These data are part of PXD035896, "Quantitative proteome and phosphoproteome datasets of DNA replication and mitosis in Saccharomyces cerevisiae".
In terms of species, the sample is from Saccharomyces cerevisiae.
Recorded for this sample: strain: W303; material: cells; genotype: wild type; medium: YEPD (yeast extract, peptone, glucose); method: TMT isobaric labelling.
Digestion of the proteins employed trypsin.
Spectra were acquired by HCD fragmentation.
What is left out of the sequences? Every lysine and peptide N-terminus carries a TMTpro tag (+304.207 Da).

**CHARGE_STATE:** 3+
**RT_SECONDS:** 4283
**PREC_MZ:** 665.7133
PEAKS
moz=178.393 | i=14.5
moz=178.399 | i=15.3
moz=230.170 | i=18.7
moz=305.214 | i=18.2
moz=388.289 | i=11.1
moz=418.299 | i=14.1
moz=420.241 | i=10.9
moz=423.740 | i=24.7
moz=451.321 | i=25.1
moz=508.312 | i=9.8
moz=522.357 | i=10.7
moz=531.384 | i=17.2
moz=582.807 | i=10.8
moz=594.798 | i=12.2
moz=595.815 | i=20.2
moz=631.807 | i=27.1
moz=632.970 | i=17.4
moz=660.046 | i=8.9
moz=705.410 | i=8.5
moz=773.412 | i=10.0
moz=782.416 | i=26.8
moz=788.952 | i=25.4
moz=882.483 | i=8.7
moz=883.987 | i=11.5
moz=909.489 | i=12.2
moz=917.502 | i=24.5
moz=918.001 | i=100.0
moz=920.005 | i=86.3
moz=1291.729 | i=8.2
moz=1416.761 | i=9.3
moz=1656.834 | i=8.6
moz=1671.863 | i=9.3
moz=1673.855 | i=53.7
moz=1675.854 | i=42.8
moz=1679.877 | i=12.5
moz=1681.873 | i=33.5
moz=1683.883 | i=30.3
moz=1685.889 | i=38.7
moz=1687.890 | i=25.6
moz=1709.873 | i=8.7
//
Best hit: DTLAFEVLSIEK plus a sodium ion in place of a proton (+21.982 Da), site not determined (0.25)
Fragment ions: 305.21 -> cleaved tag, 420.24 -> b1, 451.32 -> y1, 660.05 -> precursor-NH3+++, 705.41 -> b4